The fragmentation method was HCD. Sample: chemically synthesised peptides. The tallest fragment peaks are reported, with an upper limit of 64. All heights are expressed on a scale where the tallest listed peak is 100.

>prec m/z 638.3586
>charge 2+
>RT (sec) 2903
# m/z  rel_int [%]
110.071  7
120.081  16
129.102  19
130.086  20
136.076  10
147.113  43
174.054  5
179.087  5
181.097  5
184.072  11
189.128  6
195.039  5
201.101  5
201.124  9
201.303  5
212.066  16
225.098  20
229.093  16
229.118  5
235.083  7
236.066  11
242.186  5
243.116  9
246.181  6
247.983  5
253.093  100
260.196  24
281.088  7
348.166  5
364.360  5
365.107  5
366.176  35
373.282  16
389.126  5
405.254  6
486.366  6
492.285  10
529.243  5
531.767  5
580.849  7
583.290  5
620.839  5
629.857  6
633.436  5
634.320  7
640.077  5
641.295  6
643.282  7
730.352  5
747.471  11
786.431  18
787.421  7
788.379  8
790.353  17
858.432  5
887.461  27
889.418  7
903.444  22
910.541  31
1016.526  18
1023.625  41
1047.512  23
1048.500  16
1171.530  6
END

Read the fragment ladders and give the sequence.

The precursor ion at m/z 638.3586 carries charge 2+, so its neutral mass is 1274.703 Da.

The y-ion series, read from the C-terminus, with a start of 19.018 (water plus a proton):
y1 147.113: +128.095 = K
y2 260.196: +113.083 = L/I
y3 373.282: +113.086 = L/I
y4 486.366: +113.084 = L/I
y5 633.436: +147.070 = F
y6 747.471: +114.035 = N
y7 910.541: +163.070 = Y
y8 1023.625: +113.084 = L/I
Remaining mass between the last y ion and MH+: 252.08 = perhaps D + H (order unknown)

b series, N-terminal residue first, counted from a proton (1.007):
b2 253.093: +252.086 = perhaps D + H (order unknown)
b3 366.176: +113.083 = L/I
b4 529.243: +163.067 = Y
b5 643.282: +114.039 = N
b6 790.353: +147.071 = F
b7 903.444: +113.091 = L/I
b8 1016.526: +113.082 = L/I
Beyond the last b ion, up to the whole peptide (MH+, less water): 241.17 = perhaps K + L/I (order unknown)

Partial sequence: {252.086}LYNFLLLK. Each L may be isoleucine.

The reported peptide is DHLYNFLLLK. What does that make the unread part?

Gap 252.086 -> DH (252.086)
Whole peptide: calculated 1274.702 Da, measured 1274.703.

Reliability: 99%
Peak annotations:
| m/z | ion |
|---|---|
| 253.09 | b(2) |
| 147.11 | y(1) |
| 1023.63 | y(8) |
| 366.18 | b(3) |
| 910.54 | y(7) |
| 260.20 | y(2) |
| 903.44 | b(7) |
| 225.10 | a(2) |
| 130.09 | y(1)-NH3 |
| 129.10 | y(1)-H2O |
| 1016.53 | b(8) |
| 790.35 | b(6) |
| 120.08 | imm(F) |
| 373.28 | y(3) |
| 747.47 | y(6) |
| 136.08 | imm(Y) |
| 110.07 | imm(H) |
| 643.28 | b(5) |
| 580.85 | y(9)²⁺ |
| 235.08 | b(2)-H2O |
| 486.37 | y(4) |
| 629.86 | parent-NH3²⁺ |
| 529.24 | b(4) |
| 633.44 | y(5) |
| 242.19 | y(2)-H2O |
| 348.17 | b(3)-H2O |